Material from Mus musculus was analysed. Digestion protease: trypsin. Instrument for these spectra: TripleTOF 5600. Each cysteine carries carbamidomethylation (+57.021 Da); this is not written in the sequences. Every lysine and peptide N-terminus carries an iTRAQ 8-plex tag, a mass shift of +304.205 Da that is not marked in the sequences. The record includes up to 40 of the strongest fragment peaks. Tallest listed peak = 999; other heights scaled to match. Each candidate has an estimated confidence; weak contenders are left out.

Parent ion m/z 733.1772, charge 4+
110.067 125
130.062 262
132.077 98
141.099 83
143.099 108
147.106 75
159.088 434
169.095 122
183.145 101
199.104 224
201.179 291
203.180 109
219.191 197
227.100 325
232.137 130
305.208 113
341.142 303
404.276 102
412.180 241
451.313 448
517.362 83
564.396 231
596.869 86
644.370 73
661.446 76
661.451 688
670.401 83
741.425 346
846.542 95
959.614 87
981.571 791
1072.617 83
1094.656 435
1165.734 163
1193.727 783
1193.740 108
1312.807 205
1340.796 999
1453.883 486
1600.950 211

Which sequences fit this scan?
KEDLVFIFWAPENAPLK
Assignment confidence: 0.99

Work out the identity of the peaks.
imm. W	159.09
int. AP	169.10
int. PE	227.10
int. PEN	341.14
int. APEN	412.18
y1+	451.31
y2+	564.40
y3+	661.45
y5+	846.54
b3+	981.57
y7+	1072.62
b4+	1094.66
a5+	1165.73
b5+	1193.74
a6+	1312.81
b6+	1340.80
b7+	1453.88
b8+	1600.95

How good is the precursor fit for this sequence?
m/z (calc) = 733.1793; error = -2.9 ppm.